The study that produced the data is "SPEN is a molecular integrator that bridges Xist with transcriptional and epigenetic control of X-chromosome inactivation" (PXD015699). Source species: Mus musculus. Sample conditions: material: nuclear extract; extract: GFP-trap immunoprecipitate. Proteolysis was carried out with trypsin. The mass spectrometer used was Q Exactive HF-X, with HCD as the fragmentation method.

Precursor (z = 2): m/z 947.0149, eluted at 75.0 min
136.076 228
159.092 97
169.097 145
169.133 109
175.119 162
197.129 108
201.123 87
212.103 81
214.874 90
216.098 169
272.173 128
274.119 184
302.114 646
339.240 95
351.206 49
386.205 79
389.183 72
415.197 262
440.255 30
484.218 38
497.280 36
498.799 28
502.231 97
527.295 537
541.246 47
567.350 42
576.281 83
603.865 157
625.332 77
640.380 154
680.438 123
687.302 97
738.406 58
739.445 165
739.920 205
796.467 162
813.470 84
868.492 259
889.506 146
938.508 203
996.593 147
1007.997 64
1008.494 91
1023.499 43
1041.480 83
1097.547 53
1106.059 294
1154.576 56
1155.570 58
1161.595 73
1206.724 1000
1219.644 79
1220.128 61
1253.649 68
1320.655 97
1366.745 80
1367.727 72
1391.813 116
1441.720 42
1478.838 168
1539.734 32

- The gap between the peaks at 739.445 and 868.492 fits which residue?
  It works out to 129.047, which fits glutamate (E) (residue mass 129.043).

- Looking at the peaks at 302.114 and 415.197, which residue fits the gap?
  Delta = 113.083; match: leucine or isoleucine (L/I) (residue mass 113.084).

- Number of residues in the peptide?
  Number of residues: 17.

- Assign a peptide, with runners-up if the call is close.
  DWLSGQPLKEVLPASPR
How sure: very high, 99%
Other contenders: none

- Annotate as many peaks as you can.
  y1 (175.119); y2 (272.173); y5 (527.295); y6 (640.380); y7 (739.445); y8 (868.492); y9 (996.593); y9²⁺ (498.799); y11 (1206.724); y11²⁺ (603.865); y13 (1391.813); y14 (1478.838); y14²⁺ (739.920); y15²⁺ (796.467); y16²⁺ (889.506); b2 (302.114); b3 (415.197); b4 (502.231); b6 (687.302); b10 (1154.576); b11 (1253.649); b12 (1366.745); b4-H2O (484.218); b5-H2O (541.246); a2 (274.119); parent-NH3²⁺ (938.508); int(PA) (169.097); int(LS) (201.123); int(PLK) (339.240); int(LSGQ) (386.205); int(PLKEV) (567.350); int(PLKEVL) (680.438); immonium W (159.092); b10 13C (1155.570)

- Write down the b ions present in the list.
  b2, b3, b4, b6, b10, b11 and b12.